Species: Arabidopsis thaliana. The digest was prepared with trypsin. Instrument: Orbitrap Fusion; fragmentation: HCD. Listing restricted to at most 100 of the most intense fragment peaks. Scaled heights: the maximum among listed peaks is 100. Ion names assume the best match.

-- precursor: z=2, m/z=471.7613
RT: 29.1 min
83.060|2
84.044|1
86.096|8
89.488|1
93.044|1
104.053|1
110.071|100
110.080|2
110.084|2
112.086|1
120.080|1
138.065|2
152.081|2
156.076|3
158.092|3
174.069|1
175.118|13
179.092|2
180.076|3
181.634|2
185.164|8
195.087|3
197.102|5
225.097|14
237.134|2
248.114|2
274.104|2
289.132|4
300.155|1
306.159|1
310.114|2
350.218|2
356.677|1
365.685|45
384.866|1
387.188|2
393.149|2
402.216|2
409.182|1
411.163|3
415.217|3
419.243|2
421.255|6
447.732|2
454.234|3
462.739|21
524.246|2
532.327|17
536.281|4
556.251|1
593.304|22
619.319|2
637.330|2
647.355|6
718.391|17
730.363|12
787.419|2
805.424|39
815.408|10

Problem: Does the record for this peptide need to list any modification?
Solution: No, nothing to report.

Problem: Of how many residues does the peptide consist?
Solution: 8 residues long.

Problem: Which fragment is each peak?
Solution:
y1 +R: 175.118
y3 +VF: 421.255
y4 +D: 536.281
y5 +G: 593.304
y6 +H: 730.363
y6(2+): 365.685
y7(2+) +V: 415.217
b3 +LVH: 350.218
y1-NH3: 158.092
y6-H2O(2+): 356.677
a2: 185.164
internal-HG: 195.087
internal-VH: 237.134
internal-HGD: 310.114
internal-VHGD: 409.182
immonium L/I: 86.096
immonium H: 110.071
immonium R-NH3: 112.086
immonium F: 120.080

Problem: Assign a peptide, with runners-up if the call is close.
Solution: LVHGDVFR (0.99)
Likely also present: HSADLLMR/2 at m/z 471.74, with b2 225.097, y2 306.159, b4 411.163, y3 419.243, b5 524.246, y4 532.327, b6 637.330, y5 647.355, y6 718.391, y7 805.424